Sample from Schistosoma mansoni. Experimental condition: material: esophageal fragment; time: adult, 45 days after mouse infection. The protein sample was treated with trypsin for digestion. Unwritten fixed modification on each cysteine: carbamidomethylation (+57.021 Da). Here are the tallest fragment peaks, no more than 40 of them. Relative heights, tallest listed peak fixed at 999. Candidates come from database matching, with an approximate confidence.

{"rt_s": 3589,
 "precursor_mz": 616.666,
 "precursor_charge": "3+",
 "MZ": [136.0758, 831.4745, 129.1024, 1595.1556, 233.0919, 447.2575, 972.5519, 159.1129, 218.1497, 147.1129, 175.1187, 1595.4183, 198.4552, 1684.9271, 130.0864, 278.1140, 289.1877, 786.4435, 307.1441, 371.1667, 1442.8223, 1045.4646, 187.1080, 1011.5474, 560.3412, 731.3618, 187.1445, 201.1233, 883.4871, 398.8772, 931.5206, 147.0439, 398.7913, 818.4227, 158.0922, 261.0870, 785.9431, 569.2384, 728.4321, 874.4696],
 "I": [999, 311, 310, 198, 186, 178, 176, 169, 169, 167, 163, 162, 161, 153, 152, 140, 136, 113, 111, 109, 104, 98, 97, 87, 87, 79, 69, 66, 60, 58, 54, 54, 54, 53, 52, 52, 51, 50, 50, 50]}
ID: YNQLLRIEEELGTAAK - 99%
Intensity explained: 52%
Cleavages seen: 9 of 15
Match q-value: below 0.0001
Precursor neutral mass: 1846.976 Da
Residues the ladder does not order: L4-E8, G12-T13
Ions assigned:
ion	m/z
y(1)-H2O+	129.1024
y(1)-NH3+	130.0864
Y immonium	136.0758
y(1)+	147.1129
y(4)-NH3++	187.1080
y(2)-NH3+	201.1233
y(2)+	218.1497
b(2)-NH3+	261.0870
b(2)+	278.1140
y(3)+	289.1877
y(5)+	447.2575
y(6)+	560.3412
y(14)++	785.9431
y(8)+	818.4227
y(13)+	1442.8223
y(15)+	1684.9271